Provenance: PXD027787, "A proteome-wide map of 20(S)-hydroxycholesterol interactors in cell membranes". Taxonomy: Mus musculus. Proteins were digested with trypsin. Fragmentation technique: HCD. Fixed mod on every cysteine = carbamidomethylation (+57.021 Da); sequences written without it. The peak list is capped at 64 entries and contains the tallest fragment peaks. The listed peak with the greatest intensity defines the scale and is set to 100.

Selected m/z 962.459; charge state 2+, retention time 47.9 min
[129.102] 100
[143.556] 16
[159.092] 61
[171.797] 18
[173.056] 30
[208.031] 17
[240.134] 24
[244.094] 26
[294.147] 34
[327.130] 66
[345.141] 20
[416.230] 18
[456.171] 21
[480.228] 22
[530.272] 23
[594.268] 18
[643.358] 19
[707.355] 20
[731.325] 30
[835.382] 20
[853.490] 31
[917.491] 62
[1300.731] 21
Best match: [+43.0058]-EATEKEFEPLLNWM[+15.9949]K [90%]
Calculated mass: 1922.9084 Da
Backbone bonds with an ion: 9 of 14
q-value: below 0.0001
Order not shown by the fragments: E4-E6, F7-E8, P9-L10, M14-K15
Marked peaks: y1-H2O = 129.102, imm(W) = 159.092, b1 = 173.056, b2 = 244.094, y2 = 294.147, b3-H2O = 327.130, b3 = 345.141, y3-CH4SO = 416.230, b4-H2O = 456.171, y3 = 480.228, y4-CH4SO = 530.272, y4 = 594.268, y5-CH4SO = 643.358, y5 = 707.355, b6 = 731.325, y7-CH4SO = 853.490, y7 = 917.491